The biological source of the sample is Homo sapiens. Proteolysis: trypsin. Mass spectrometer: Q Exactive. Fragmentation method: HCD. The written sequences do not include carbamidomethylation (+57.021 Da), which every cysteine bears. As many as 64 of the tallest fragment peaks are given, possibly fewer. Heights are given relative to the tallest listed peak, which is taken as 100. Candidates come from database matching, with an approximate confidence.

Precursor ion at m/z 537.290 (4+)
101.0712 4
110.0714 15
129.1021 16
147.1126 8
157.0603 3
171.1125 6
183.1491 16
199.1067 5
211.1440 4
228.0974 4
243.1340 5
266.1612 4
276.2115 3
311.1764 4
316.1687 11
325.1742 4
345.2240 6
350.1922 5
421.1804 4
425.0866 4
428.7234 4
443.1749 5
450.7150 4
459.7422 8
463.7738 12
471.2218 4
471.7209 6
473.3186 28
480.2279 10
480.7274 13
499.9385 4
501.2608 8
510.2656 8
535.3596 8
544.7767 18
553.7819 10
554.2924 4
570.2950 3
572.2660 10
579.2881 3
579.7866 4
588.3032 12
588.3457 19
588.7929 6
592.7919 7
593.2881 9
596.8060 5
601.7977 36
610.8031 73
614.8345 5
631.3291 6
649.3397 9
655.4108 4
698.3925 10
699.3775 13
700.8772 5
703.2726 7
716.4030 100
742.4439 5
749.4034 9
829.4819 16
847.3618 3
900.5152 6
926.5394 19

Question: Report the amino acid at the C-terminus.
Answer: That is lysine (K).

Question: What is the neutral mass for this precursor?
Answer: It is 2145.131 Da, since (m/z − 1.00728) × 4 gives that value.

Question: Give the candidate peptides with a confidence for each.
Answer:
1. HKQGPTPTATSNPIQDGLRK [almost certain]

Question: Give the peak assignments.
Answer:
- y6, 716.4030
- b12²⁺, 610.8031
- b12-H2O²⁺, 601.7977
- y4, 473.3186
- y8, 926.5394
- y5, 588.3457
- b11-H2O²⁺, 544.7767
- y7, 829.4819
- y1-H2O, 129.1021
- int PI-CO, 183.1491
- imm(H), 110.0714
- y6-NH3, 699.3775
- y8²⁺, 463.7738
- b6-H2O²⁺, 316.1687
- y6-H2O, 698.3925
- b11²⁺, 553.7819
- int PTATSN, 572.2660
- b6, 649.3397
- y14²⁺, 749.4034
- b10²⁺, 510.2656
- b9²⁺, 459.7422
- b10-H2O²⁺, 501.2608
- y1, 147.1126
- b6-H2O, 631.3291
- int GL, 171.1125
- y13²⁺, 700.8772
- y11²⁺, 614.8345
- y6-NH3²⁺, 350.1922
- int PT, 199.1067
- imm(Q), 101.0712
- b2, 266.1612
- int PI, 211.1440
- b6²⁺, 325.1742
- y14³⁺, 499.9385

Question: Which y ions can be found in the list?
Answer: y1, y4, y5, y6, y7, y8, y11, y13 and y14.

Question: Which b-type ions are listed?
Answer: b2, b6, b9, b10, b11 and b12.

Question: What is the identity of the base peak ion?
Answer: m/z 716.4030 is due to y6, that is, the last 6 residues (QDGLRK), charge 1+.